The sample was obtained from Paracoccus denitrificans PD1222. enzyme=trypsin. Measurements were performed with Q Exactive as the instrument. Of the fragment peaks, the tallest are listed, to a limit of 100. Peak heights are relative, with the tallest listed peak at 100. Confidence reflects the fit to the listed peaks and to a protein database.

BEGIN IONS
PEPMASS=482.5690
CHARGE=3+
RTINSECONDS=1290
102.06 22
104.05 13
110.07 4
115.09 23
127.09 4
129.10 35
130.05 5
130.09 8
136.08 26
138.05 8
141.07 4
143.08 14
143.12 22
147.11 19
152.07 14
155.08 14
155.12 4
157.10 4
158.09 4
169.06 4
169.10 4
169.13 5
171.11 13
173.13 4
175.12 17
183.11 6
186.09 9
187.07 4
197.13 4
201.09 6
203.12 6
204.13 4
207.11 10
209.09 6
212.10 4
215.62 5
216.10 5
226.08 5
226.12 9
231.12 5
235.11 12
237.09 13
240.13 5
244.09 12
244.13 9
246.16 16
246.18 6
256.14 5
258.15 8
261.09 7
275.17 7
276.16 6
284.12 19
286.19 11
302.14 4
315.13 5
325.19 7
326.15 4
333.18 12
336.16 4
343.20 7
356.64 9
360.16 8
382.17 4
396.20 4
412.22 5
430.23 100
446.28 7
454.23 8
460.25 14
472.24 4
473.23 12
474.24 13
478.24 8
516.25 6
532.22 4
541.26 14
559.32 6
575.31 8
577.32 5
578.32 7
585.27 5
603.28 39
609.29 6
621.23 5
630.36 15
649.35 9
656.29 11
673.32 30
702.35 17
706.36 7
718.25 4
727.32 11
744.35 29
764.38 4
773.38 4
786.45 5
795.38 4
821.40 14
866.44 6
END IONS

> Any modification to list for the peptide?
None.

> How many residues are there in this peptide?
The peptide has 13 residues.

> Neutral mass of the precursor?
1444.685 Da [(m/z − 1.00728) × 3].

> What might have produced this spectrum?
DKVMEVANEPGEK (prob. 0.99)

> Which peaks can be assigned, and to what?
Imm-E = 102.06, Imm-M = 104.05, y1-H2O = 129.10, y1-NH3 = 130.09, y1 = 147.11, y4^2 = 215.62, b2-H2O = 226.12, b2 = 244.13, y2-H2O = 258.15, y2 = 276.16, int. EPG = 284.12, int. ANE = 315.13, b3-H2O = 325.19, y3 = 333.18, b3 = 343.20, int. VME = 360.16, y4-H2O = 412.22, y4 = 430.23, b4 = 474.24, y5-H2O = 541.26, b5-H2O = 585.27, b5 = 603.28, y6-NH3 = 656.29, y6 = 673.32, b6 = 702.35, y7-NH3 = 727.32, y7 = 744.35, b7 = 773.38

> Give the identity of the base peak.
m/z 430.23 = y4; the last 4 residues (PGEK), charge 1+.